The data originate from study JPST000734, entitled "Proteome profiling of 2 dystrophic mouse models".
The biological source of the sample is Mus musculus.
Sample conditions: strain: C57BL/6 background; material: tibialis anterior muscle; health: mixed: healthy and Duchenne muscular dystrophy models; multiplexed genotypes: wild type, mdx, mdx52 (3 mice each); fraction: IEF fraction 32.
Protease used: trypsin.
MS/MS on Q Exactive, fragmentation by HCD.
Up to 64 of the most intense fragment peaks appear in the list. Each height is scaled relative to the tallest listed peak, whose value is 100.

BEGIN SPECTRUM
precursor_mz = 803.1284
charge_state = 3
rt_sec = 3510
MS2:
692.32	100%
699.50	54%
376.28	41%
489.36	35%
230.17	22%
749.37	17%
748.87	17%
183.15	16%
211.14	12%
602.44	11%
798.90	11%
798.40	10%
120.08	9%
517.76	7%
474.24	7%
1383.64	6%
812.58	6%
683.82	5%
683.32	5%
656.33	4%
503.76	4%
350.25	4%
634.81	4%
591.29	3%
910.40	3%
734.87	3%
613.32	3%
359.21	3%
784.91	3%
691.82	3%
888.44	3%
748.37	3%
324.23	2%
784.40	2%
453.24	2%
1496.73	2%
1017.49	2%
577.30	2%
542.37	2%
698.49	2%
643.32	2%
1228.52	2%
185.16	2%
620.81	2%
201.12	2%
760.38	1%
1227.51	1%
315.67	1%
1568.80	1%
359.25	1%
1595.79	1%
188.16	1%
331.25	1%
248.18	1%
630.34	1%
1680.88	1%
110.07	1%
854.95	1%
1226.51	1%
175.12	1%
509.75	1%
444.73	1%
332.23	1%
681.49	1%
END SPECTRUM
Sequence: [TMT6plex]-EDRFQEFSDIVIPLIK[TMT6plex]
Match probability: 0.99
Modified residues: a TMT 6/10/11-plex tag on the N-terminus and a TMT 6/10/11-plex tag on K16
Error: +2.9 ppm
Backbone bonds with an ion: 14 of 15
Protein: Proteasome adapter and scaffold protein ECM29 (Ecpas, Q6PDI5)
Position in protein: 1643-1658
Measured neutral mass: 2406.363 Da
Order taken from the database: F4-Q5
Annotated peaks: b9(2+) (692.32); y4 (699.50); y1 (376.28); y2 (489.36); cleaved tag (230.17); b10(2+) iso1 (749.37); b10(2+) (748.87); internal-IP-CO (183.15); internal-IP (211.14); y3 (602.44); b11(2+) iso1 (798.90); b11(2+) (798.40); imm F (120.08); b6(2+) (517.76); b2 (474.24); b9 (1383.64); y5 (812.58); b9-H2O(2+) iso1 (683.82); b9-H2O(2+) (683.32); y4(2+) (350.25); b8(2+) (634.81); b7(2+) (591.29); b3-NH3 (613.32); b1 (359.21); b5-NH3 (888.44); internal-IPL (324.23); b5(2+) (453.24); b10 (1496.73); b6-NH3 (1017.49); b4-NH3 (760.38); b3(2+) (315.67); y1-NH3 (359.25); b11 (1595.79); b3 (630.34); b12(2+) (854.95); b5-NH3(2+) (444.73); y4-H2O (681.49)